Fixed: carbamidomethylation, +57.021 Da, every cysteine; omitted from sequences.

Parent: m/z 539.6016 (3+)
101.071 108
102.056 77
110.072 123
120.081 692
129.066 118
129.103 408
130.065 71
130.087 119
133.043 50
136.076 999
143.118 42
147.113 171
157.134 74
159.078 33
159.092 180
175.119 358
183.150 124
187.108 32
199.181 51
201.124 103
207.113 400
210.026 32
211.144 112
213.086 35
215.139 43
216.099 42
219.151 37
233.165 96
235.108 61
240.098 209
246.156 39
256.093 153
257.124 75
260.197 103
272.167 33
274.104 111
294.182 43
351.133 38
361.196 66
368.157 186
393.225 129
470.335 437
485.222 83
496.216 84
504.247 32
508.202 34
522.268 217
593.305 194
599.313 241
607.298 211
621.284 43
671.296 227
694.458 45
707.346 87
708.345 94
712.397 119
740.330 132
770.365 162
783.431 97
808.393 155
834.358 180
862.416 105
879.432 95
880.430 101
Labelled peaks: 136.08 immonium Y, 159.09 immonium W, 175.12 y1+, 485.22 y3+, 599.31 b7+, 607.30 y4-CH4SO+, 671.30 y4+, 712.40 b8+, 770.37 y5-CH4SO+, 783.43 b9+, 834.36 y5+
Assignment: KGGGALDLAYWM[Oxidation]YR (90%)
Matched intensity: 31%; Bonds covered: 6 of 13; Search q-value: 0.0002; Source protein: Phosphoinositide-binding protein, putative (Tb09.211.4240, Q38D86); Protein positions: 17-30; Species: Trypanosoma brucei; Measured neutral mass: 1615.783 Da

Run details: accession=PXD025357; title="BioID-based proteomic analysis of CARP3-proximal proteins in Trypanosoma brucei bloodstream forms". Species of origin: Trypanosoma brucei. Recorded for this sample: material: cells; time: bloodstream form. Digestion: trypsin. Acquired on Q Exactive. Note that fragments of known charge are reported as if singly charged.